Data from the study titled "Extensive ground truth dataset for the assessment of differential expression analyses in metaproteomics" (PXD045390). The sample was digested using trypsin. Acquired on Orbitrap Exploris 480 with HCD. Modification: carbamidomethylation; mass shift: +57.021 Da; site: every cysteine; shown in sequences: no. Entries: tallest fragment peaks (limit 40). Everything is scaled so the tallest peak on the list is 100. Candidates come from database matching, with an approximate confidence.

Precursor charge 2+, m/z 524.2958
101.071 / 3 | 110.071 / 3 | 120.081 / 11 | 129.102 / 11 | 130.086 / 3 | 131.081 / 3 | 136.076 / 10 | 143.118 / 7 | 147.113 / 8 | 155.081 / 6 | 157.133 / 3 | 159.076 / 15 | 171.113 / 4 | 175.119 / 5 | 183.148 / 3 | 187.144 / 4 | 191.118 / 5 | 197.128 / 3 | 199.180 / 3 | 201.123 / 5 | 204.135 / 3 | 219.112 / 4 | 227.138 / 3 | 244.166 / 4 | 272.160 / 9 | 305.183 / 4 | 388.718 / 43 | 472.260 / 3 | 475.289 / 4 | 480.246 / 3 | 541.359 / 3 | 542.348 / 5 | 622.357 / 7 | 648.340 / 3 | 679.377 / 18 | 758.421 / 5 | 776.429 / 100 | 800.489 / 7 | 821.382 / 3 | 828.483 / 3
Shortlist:
* TGIPGFGLSAK (confident)
Molecular formula: C48H78N12O14 | Monoisotopic mass: 1046.5760 Da | Precursor error: +1.0 ppm | Explained intensity: 76%
Peak identities: 776.43 is y8; 388.72 is y8++; 679.38 is y7; 159.08 is b2; 129.10 is y1-H2O; 120.08 is immonium F; 272.16 is b3; 147.11 is y1; 143.12 is int(GI-CO); 622.36 is y6; 155.08 is int(PG); 201.12 is y2-NH3; 758.42 is y8-H2O; 475.29 is y5; 244.17 is a3; 305.18 is y3; 171.11 is int(GI); 131.08 is a2; 130.09 is y1-NH3